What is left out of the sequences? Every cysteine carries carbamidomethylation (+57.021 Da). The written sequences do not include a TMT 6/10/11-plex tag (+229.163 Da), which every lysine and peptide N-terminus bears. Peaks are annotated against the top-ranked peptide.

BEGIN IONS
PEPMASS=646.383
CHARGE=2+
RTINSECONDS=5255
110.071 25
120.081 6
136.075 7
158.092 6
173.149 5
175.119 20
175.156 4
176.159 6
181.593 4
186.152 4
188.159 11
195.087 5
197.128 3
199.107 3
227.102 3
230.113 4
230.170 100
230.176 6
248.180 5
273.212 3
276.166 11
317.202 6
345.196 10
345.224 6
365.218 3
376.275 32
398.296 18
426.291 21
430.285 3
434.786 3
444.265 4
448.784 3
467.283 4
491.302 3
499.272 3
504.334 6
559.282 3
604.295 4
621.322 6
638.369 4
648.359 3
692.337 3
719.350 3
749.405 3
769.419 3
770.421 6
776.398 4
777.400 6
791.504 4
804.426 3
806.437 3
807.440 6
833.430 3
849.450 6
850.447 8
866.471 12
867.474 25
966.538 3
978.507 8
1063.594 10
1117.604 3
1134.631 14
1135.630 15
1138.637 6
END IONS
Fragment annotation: y1 +R 175.119; y2 +T 276.166; y5 +GPE 559.282; y7 +PL 769.419; y8 +P 866.471; b2 +PV 426.291; y1-NH3 158.092; y8-NH3 849.450; a2 398.296; whole tag 230.170
Candidate sequences:
#1 PVPPLGPETR [99%]
Modified residues: only the fixed ones | Formula: C56[13C]4H99N14[15N]O16 | Theoretical neutral mass: 1290.7499 Da | Matched intensity: 37% | Backbone bonds with an ion: 5 of 9 | Neutral mass: 1290.751 Da | Order not shown by the fragments: P1-V2, P4-L5, G6-E8

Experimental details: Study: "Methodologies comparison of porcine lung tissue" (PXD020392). In terms of species, the sample is from Sus scrofa domesticus. The protease used was trypsin. Acquisition: HCD on Orbitrap Fusion Lumos.